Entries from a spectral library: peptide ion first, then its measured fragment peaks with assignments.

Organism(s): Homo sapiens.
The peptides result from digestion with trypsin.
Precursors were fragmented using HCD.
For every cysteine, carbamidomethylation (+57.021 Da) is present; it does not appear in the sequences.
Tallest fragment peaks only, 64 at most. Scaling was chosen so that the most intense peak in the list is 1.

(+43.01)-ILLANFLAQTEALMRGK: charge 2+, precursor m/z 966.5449
157.097,0.308 b1
199.180,0.041 int LL-CO
227.175,0.095 int LL
242.187,0.033 a2
270.181,1.000 b2
298.214,0.036 int LLA
299.172,0.078 int LAN
333.156,0.048 int ANF
355.270,0.050 a3
360.235,0.084 y3
375.203,0.033 int NFL
383.265,0.706 b3
401.219,0.031
412.258,0.055 int LLAN
446.240,0.074 int LANF
454.302,0.385 b4
491.276,0.125 y4
514.301,0.046
542.297,0.036
559.326,0.065
568.346,0.114 b5
604.361,0.113 y5
627.387,0.038
655.380,0.036
672.407,0.061
675.398,0.213 y6
682.868,0.042 y12²⁺
698.388,0.064 b6-NH3
715.414,0.523 b6
739.894,0.066 y13²⁺
740.392,0.082 y13²⁺+i
775.415,0.080 y14²⁺
775.914,0.098 y14²⁺+i
804.442,0.136 y7
828.502,0.068 b7
831.954,0.101 y15²⁺
832.455,0.138 y15²⁺+i
879.990,0.038 y16-NH3²⁺
888.497,0.192 y16²⁺
905.487,0.320 y8
945.036,0.117
945.537,0.166
957.541,0.035 precursor-H2O²⁺
958.031,0.091 precursor-NH3²⁺
976.485,0.043
1015.537,0.058 y9-H2O
1016.529,0.079 y9-NH3
1033.546,0.399 y9
1086.571,0.037 y10-H2O
1087.562,0.073 y10-NH3
1089.572,0.041
1104.584,0.884 y10
1200.641,0.053 y11-NH3
1217.668,0.700 y11
1347.719,0.040 y12-NH3
1350.687,0.031
1364.737,0.328 y12
1461.757,0.123 y13-NH3
1478.781,0.584 y13
1532.797,0.115 y14-NH3
1549.816,0.535 y14
1645.880,0.037 y15-NH3
1662.899,0.127 y15
1663.900,0.141 y15+i
Posterior probability: 99%

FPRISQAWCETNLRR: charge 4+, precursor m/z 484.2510
136.076,0.095
143.118,0.097
147.113,0.077
159.092,0.494 imm. W
170.060,0.068
173.129,0.378 int IS-CO
175.119,0.241 y1
183.150,0.060
187.087,0.065
201.124,0.085 int IS
211.144,0.059
215.139,0.094
235.120,0.063
254.161,0.062 int PR
296.166,0.158
330.199,0.162 y5²⁺
363.244,0.061
393.224,0.068
394.722,0.098 y6²⁺
401.231,0.067 b3
465.178,0.094
466.267,0.065
474.737,0.824 y7²⁺
494.272,0.150
508.822,0.225
541.323,0.065 y4-NH3
554.342,0.057
558.279,0.061
558.357,0.204
559.269,0.061 y8-NH3²⁺
563.957,0.068 y13³⁺
564.343,0.098
565.310,0.099
567.777,0.616 y8²⁺
573.316,0.080
581.288,0.074
582.340,0.114 int PRISQ
585.312,0.053
590.307,0.062
590.635,0.351
591.323,1.000
596.309,0.947 y14³⁺
601.348,0.140 b5
603.296,0.369 y9²⁺
611.343,0.055
613.876,0.079
618.372,0.063
622.385,0.195
630.301,0.057
636.345,0.054
642.372,0.112 y5-NH3
653.375,0.139 int PRISQA
658.811,0.086 y10-NH3²⁺
690.397,0.100
701.409,0.058 a6
716.348,0.070
729.405,0.292 b6
767.374,0.534 y12²⁺
771.412,0.106 y6-NH3
772.445,0.250 a7
783.417,0.055 b7-NH3
800.443,0.290 b7
875.462,0.055
931.439,0.100 y7-NH3
Posterior probability: 99%